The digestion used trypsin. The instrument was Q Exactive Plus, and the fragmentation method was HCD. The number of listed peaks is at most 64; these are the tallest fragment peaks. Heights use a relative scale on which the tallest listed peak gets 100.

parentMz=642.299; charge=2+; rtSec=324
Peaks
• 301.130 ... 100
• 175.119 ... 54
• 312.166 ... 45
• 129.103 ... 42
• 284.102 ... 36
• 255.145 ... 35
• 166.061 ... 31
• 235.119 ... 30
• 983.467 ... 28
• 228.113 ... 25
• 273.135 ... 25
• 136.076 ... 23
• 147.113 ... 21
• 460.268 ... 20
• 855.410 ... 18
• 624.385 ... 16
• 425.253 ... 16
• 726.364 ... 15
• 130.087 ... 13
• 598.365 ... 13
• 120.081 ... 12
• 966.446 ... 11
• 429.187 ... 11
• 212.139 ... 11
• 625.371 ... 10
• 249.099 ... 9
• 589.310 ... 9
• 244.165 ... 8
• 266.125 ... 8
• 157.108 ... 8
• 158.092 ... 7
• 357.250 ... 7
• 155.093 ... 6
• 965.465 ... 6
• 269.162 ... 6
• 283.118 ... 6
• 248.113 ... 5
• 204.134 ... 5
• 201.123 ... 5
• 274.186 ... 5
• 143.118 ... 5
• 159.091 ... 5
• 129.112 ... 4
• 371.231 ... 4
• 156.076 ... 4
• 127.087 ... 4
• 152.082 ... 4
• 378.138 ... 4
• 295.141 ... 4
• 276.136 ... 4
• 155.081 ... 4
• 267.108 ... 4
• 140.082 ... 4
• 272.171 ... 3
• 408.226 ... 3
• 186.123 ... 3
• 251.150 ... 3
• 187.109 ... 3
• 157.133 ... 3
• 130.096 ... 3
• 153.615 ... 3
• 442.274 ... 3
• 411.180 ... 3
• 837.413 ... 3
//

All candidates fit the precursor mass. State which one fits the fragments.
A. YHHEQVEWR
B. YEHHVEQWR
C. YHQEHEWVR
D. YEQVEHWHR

C, sequence YHQEHEWVR. The matched b and y ions number 4 for A, 1 for B, 9 for C and 1 for D.

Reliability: high
Peak identities:
* 175.119 = y1
* 274.186 = y2
* 460.268 = y3
* 589.310 = y4
* 726.364 = y5
* 855.410 = y6
* 983.467 = y7
* 301.130 = b2
* 429.187 = b3
* 157.108 = y1-H2O
* 158.092 = y1-NH3
* 965.465 = y7-H2O
* 966.446 = y7-NH3
* 283.118 = b2-H2O
* 411.180 = b3-H2O
* 273.135 = a2
* 249.099 = internal-EH-H2O
* 266.125 = internal-HQ
* 267.108 = internal-EH
* 129.112 = immonium R
* 136.076 = immonium Y
* 159.091 = immonium W